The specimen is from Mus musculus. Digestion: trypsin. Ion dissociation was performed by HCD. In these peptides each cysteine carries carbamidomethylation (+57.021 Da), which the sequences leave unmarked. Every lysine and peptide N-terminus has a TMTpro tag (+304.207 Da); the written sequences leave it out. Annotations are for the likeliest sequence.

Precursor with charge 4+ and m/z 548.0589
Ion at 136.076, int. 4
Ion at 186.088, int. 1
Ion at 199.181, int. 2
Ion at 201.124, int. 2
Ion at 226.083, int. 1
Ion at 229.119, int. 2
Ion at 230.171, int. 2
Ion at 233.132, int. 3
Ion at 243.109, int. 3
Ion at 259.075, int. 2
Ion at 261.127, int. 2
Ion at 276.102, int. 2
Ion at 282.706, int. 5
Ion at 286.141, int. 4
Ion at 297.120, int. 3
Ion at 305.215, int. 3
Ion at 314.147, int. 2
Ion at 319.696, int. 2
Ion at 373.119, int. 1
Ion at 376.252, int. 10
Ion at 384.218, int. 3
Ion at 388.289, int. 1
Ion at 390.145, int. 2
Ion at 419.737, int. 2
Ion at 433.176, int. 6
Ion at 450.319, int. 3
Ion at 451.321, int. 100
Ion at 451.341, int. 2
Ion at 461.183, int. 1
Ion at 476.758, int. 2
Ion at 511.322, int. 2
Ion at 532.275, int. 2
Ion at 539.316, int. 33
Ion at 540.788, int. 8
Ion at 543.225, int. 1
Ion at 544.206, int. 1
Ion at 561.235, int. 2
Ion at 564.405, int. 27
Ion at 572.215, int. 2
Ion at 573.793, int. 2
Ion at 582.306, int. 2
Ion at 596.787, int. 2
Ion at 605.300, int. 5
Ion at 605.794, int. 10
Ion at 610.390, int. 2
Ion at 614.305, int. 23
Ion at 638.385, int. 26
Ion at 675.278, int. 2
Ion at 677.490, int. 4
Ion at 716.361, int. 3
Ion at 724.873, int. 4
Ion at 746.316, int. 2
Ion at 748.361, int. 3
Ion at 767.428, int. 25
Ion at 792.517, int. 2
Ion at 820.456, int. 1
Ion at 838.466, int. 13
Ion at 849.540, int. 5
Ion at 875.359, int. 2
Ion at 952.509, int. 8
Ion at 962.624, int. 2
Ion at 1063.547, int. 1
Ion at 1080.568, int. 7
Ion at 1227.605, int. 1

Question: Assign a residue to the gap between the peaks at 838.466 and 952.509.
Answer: The gap equals 114.043 and corresponds to asparagine (N), which has a residue mass of 114.043.

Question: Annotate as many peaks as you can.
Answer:
y(1) +K: 451.321
y(2) +I: 564.405
y(2)^2: 282.706
y(3) +L: 677.490
y(4) +D: 792.517
y(5) +G: 849.540
y(6) +L: 962.624
b(1) +A: 376.252
b(2) +Y: 539.316
b(3) +V: 638.385
b(4) +E: 767.428
b(5) +A: 838.466
b(6) +N: 952.509
b(7) +Q: 1080.568
b(8) +M(ox): 1227.605
b(5)-H2O: 820.456
b(7)-NH3: 1063.547
a(2): 511.322
a(3): 610.390
int AN: 186.088
int VE-CO: 201.124
int VE: 229.119
int M(ox)L-CO: 233.132
int NQ: 243.109
int M(ox)L: 261.127
int QM(ox): 276.102
int LGD: 286.141
int ANQ: 314.147
int NQM(ox): 390.145
int M(ox)LGD: 433.176
int ANQM(ox): 461.183
imm Y: 136.076
cleaved tag: 305.215

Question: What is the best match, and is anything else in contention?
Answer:
1. AYVEANQM(ox)LGDLIK | 99%

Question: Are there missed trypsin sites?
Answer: No missed sites.

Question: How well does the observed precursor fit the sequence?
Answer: Expected m/z 548.0587; deviation +0.3 ppm.

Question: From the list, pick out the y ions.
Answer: y1, y2, y3, y4, y5 and y6.